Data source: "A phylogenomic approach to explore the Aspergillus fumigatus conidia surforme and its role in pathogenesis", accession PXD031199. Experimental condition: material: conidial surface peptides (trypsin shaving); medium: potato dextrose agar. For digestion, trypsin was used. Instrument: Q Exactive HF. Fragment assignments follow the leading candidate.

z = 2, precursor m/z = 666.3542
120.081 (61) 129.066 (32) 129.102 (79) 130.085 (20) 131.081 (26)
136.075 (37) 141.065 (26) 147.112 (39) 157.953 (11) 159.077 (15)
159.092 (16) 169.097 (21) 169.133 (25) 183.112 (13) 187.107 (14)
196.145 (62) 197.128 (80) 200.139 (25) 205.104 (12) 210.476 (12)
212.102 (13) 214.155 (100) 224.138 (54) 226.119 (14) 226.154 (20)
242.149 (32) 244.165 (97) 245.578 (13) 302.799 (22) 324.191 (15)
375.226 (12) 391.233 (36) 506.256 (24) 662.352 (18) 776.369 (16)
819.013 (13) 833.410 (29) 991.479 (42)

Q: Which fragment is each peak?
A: [(120.081, "immonium F"), (129.066, "int AG"), (129.102, "y1-H2O+"), (130.085, "y1-NH3+"), (131.081, "int SA-CO"), (141.065, "int SA-H2O"), (147.112, "y1+"), (159.077, "int SA"), (169.097, "int VS-H2O"), (187.107, "int VS"), (214.155, "a2+"), (224.138, "b2-H2O+"), (226.154, "y2-H2O+"), (242.149, "b2+"), (244.165, "y2+"), (324.191, "b3-NH3+"), (391.233, "y3+"), (506.256, "y4+"), (662.352, "y6+"), (833.410, "y8+"), (991.479, "y10+")]

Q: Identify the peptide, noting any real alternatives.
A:
#1 QLVSAGNGVDFPK: 99%

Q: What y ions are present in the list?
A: y1, y2, y3, y4, y6, y8 and y10.

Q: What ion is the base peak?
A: m/z 214.155, ion a2+, the first 2 residues (QL), charge 1+, minus CO.

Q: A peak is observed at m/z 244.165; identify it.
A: m/z 244.165 is due to y2+, that is, the last 2 residues (PK), charge 1+.